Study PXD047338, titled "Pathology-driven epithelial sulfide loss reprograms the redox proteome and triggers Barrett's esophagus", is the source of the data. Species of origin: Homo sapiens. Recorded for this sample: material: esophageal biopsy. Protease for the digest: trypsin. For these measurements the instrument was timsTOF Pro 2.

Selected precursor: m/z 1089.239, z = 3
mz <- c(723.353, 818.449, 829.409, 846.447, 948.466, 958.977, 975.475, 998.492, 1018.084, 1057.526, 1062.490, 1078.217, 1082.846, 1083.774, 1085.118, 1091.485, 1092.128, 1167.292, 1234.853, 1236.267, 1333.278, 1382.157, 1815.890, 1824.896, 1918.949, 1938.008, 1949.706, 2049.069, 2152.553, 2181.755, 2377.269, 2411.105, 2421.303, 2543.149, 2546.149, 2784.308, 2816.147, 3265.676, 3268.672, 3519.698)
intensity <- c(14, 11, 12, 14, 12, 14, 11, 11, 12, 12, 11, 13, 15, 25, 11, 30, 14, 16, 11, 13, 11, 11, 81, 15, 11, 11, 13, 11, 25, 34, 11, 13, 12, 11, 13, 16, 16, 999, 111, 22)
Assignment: QGLYDRLPPLPVTPGM(ox)EGAGVVIAVGEGVSDR
Certainty: low
Precursor neutral mass: 3264.695 Da
Matched peaks:
1815.890 y(19)
958.977 y(20) 2+
846.447 b(7)
1938.008 b(18)
2377.269 b(23)
2049.069 y(22)-CH4SO
829.409 b(7)-NH3